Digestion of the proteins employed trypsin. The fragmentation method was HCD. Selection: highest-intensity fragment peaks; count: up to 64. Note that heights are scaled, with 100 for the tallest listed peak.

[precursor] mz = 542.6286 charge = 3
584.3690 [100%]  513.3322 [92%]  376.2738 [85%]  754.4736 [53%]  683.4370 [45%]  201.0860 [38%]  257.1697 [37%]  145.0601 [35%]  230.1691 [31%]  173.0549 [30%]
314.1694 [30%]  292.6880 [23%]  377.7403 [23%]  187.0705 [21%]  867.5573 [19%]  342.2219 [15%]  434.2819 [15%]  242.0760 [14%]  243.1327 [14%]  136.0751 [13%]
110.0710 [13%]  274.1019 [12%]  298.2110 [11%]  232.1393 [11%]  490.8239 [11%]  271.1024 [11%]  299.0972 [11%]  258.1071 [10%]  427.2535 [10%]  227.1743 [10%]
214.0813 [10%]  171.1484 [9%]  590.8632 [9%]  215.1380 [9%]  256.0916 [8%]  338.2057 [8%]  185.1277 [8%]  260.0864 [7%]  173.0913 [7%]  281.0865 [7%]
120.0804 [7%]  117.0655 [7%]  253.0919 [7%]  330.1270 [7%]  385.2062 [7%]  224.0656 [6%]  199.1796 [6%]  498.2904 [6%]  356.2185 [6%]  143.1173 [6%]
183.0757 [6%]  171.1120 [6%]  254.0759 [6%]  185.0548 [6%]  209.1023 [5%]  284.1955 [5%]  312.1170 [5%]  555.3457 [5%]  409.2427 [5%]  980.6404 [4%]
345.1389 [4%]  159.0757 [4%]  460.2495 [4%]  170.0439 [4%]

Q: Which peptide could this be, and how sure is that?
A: GDSGEAELLAVAHK[+229.1629]
Est. probability: 0.99
Competing matches: -

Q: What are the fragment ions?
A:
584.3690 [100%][y3]  513.3322 [92%][y2]  376.2738 [85%][y1]  754.4736 [53%][y5]  683.4370 [45%][y4]  201.0860 [38%][int EA]  257.1697 [37%][y2^2]  145.0601 [35%][a2]  230.1691 [31%][intact tag]  173.0549 [30%][b2]
314.1694 [30%][int AEL]  292.6880 [23%][y3^2]  377.7403 [23%][y5^2]  187.0705 [21%][int GE]  867.5573 [19%][y6]  342.2219 [15%][y4^2]  434.2819 [15%][y6^2]  242.0760 [14%][b3-H2O]  243.1327 [14%][int EL]  136.0751 [13%][n/a]
110.0710 [13%][Imm-H]  274.1019 [12%][int SGE]  298.2110 [11%][int LLA]  232.1393 [11%][n/a]  490.8239 [11%][y7^2]  271.1024 [11%][n/a]  299.0972 [11%][b4-H2O]  258.1071 [10%][int GEA]  427.2535 [10%][int AELL]  227.1743 [10%][int LL]
214.0813 [10%][n/a]  171.1484 [9%][n/a]  590.8632 [9%][y9^2]  215.1380 [9%][int EL-CO]  256.0916 [8%][int SGE-H2O]  338.2057 [8%][int ELL-H2O]  185.1277 [8%][int LA]  260.0864 [7%][b3]  173.0913 [7%][int EA-CO]  281.0865 [7%][n/a]
120.0804 [7%][n/a]  117.0655 [7%][n/a]  253.0919 [7%][n/a]  330.1270 [7%][int EAE]  385.2062 [7%][n/a]  224.0656 [6%][n/a]  199.1796 [6%][int LL-CO]  498.2904 [6%][n/a]  356.2185 [6%][int ELL]  143.1173 [6%][int AV-CO]
183.0757 [6%][int EA-H2O]  171.1120 [6%][int AV]  254.0759 [6%][n/a]  185.0548 [6%][n/a]  209.1023 [5%][int AH]  284.1955 [5%][int LAV]  312.1170 [5%][int EAE-H2O]  555.3457 [5%][y8^2]  409.2427 [5%][n/a]  980.6404 [4%][y7]
345.1389 [4%][int SGEA]  159.0757 [4%][int GE-CO]  460.2495 [4%][n/a]  170.0439 [4%][n/a]

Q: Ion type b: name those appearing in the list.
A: b2 and b3.

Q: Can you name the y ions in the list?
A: y1, y2, y3, y4, y5, y6, y7, y8 and y9.